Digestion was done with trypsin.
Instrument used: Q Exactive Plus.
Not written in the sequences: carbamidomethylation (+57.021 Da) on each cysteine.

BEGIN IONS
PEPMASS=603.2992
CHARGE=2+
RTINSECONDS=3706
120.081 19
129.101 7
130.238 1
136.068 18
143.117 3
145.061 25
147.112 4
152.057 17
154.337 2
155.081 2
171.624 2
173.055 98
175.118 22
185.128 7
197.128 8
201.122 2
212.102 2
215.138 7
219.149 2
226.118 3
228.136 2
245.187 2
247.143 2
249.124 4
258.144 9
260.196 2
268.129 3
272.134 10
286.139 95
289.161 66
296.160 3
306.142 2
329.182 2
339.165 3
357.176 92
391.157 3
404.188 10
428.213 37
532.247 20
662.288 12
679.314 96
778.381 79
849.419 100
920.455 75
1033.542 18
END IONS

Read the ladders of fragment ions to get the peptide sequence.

A neutral mass of 1204.584 Da follows from the precursor at m/z 603.2992 with charge 2+.

y ions read from the C-terminal end; the starting point is water plus a proton (19.018):
y1 175.118: +156.100 = R
y2 289.161: +114.043 = N
y3 404.188: +115.027 = D
y4 532.247: +128.059 = Q
y5 679.314: +147.067 = F
y6 778.381: +99.067 = V
y7 849.419: +71.038 = A
y8 920.455: +71.036 = A
y9 1033.542: +113.087 = L/I
Going from the last y ion to the whole peptide (MH+): 172.05 = a gap that may be D + G (this step gives no order)

Reading from the N-terminal end, the b series starts at a proton (1.007):
b? 173.055: +172.048 = a gap that may be D + G (this step gives no order)
b? 286.139: +113.084 = L/I
b? 357.176: +71.037 = A
b? 428.213: +71.037 = A

Combined: [172.048 Da]LAAVFQDNR. These steps give only the mass of each gap. Mass does not tell L from I, so L stands for either.

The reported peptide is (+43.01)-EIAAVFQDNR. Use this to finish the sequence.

172.048 Da is (+43.01)-E, whose residues add up to 172.048.
Peptide mass: 1204.584 Da (calculated).

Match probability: 90%
Marked peaks:
m/z 120.081: F immonium
m/z 145.061: a1
m/z 173.055: b1
m/z 175.118: y1
m/z 185.128: internal IA
m/z 219.149: internal VF-CO
m/z 247.143: internal VF
m/z 258.144: a2
m/z 268.129: b2-H2O
m/z 272.134: y2-NH3
m/z 286.139: b2
m/z 289.161: y2
m/z 329.182: a3
m/z 339.165: b3-H2O
m/z 357.176: b3
m/z 404.188: y3
m/z 428.213: b4
m/z 532.247: y4
m/z 662.288: y5-NH3
m/z 679.314: y5
m/z 778.381: y6
m/z 849.419: y7
m/z 920.455: y8
m/z 1033.542: y9